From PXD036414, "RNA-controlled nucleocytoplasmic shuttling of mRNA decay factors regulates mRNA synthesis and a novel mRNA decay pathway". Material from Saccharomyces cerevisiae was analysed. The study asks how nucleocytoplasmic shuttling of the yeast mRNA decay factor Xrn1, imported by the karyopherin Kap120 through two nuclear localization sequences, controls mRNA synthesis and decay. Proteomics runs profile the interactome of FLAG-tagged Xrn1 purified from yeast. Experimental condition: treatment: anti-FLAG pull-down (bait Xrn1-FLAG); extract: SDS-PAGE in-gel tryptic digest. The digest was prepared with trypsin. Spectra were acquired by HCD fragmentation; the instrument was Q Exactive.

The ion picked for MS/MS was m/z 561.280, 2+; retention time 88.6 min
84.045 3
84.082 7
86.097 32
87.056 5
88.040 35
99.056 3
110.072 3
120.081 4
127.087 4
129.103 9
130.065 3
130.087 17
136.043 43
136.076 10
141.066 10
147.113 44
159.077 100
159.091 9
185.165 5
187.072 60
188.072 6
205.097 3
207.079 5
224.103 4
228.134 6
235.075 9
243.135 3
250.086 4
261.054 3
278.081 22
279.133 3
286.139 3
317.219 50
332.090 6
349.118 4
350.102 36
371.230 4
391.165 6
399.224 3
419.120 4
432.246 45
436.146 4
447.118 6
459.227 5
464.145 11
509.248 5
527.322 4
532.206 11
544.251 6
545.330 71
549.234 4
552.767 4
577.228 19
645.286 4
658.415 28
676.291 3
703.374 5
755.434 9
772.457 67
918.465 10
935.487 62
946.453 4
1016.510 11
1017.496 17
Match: DAM[+31.9898]NLLDGIK (confidence 90%)
Mods: dioxidation on M3
Formula: C46H80N12O18S
Matched intensity: 80%
Cleavages seen: 7 of 9
Source protein: 5'-3' exoribonuclease 1 (XRN1, P22147)
Position in protein: 1086-1095
Taxon: Saccharomyces cerevisiae
Precursor neutral mass: 1120.545 Da
Stretches of unproven order: D1-A2, G8-I9
Fragment matches:
147.113 → y1
317.219 → y3
432.246 → y4
545.330 → y5
658.415 → y6
772.457 → y7
935.487 → y8
187.072 → b2
350.102 → b3
464.145 → b4
577.228 → b5
129.103 → y1-18
130.087 → y1-17
527.322 → y5-18
755.434 → y7-17
918.465 → y8-17
332.090 → b3-18
447.118 → b4-17
88.040 → a1
159.077 → a2
549.234 → a5
552.767 → prec-17^2+
207.079 → internal AM[+31.9898]-28
228.134 → internal NL
235.075 → internal AM[+31.9898]
250.086 → internal M[+31.9898]N-28
278.081 → internal M[+31.9898]N
286.139 → internal LDG
349.118 → internal AM[+31.9898]N
391.165 → internal M[+31.9898]NL
399.224 → internal LLDG
84.082 → Imm-K-17
86.097 → Imm-L/I
87.056 → Imm-N